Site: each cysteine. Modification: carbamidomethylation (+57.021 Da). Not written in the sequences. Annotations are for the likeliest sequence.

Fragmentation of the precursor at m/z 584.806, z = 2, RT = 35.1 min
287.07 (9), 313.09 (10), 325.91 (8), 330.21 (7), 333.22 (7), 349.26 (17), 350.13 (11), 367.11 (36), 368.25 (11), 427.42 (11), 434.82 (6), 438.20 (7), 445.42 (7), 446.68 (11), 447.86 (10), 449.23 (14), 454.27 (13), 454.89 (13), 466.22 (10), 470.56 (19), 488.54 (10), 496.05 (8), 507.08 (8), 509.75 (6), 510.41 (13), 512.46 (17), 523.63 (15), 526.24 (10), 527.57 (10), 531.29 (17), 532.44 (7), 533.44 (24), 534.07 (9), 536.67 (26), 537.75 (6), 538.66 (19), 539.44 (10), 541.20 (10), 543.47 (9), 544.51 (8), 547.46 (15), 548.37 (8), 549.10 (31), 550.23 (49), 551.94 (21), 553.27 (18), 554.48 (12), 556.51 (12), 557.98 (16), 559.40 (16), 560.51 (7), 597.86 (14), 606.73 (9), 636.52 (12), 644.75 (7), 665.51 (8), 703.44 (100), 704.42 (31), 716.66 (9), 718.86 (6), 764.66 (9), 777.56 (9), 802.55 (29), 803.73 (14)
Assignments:
y3: 333.22
b3-18: 349.26
b3: 367.11
b3 M+1: 368.25
a4: 438.20
b4-17: 449.23
b4: 466.22
y9(2+): 470.56
y10(2+): 527.57
y5: 533.44
y7: 703.44
y7 M+1: 704.42
y8: 802.55
y8 M+1: 803.73
Best candidate: DNHVGLSLSAR 99%
Modifications: none
Molecular formula: C48H81N17O17
Calculated mass: 1167.5996 Da
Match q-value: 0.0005
Precursor neutral mass: 1167.597 Da
Order not fixed by the main ion series: G5-L6, S7-L8, S9-R11

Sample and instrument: Derived from Gallus gallus. Sample conditions: strain: Lohmann Tradition laying hens; material: egg vitelline membrane; time: 28 days storage; treatment: storage at 4 °C. The digestion used trypsin. The instrument was LTQ Orbitrap Velos. Fragments were measured at unit resolution, so match them within 0.5 m/z.